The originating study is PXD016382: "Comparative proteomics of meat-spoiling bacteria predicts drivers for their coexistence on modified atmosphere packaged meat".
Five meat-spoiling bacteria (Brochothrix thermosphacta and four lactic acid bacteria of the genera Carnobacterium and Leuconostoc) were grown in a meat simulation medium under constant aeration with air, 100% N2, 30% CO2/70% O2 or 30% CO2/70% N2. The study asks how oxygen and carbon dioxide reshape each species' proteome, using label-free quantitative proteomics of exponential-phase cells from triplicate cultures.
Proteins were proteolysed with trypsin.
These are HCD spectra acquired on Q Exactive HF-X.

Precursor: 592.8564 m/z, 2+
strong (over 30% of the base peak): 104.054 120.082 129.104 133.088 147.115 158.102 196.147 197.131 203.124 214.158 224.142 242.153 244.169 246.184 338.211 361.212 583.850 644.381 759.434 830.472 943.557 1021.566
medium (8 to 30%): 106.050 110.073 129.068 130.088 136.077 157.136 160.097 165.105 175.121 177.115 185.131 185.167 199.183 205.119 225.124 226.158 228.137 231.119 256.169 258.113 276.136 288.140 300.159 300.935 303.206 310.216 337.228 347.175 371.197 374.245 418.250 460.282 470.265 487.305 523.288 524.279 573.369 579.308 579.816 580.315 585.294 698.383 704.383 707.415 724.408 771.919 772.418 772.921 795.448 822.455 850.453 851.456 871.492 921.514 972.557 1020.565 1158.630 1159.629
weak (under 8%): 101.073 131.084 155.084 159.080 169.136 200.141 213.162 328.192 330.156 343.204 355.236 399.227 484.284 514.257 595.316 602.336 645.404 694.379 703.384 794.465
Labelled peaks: 147.115 y1; 246.184 y2; 361.212 y3; 460.282 y4; 573.369 y5; 759.434 y7; 830.472 y8; 943.557 y9; 242.153 b2; 355.236 b3; 129.104 y1-18; 130.088 y1-17; 343.204 y3-18; 224.142 b2-18; 225.124 b2-17; 337.228 b3-18; 338.211 b3-17; 524.279 b5-17; 595.316 b6-17; 707.415 b7-18; 921.514 b9-18; 1021.566 b10-17; 101.073 a1; 214.158 a2; 583.850 parent-18(2+); 258.113 internal-ADA; 300.159 internal-IAD; 328.192 internal-LVD; 371.197 internal-IADA; 399.227 internal-DALV
Rank 1: QIIADALVDVK
Confidence: 0.99
Other candidates: none found
Modified residues: none
Molecular formula: C53H93N13O17
Explained intensity: 43%
Bonds covered: 8 of 10
Observed mass: 1183.698 Da
Stretches of unproven order: Q1-I2, D5-A6
Apparently also in the isolation window: MVGVVEHGLFTDVVNR, charge 3, m/z 591.32; its peaks: 175.121 y1; 231.119 b2; 288.140 b3; 487.305 y4; 602.336 y5; 703.384 y6; 850.453 y7; 1020.565 y9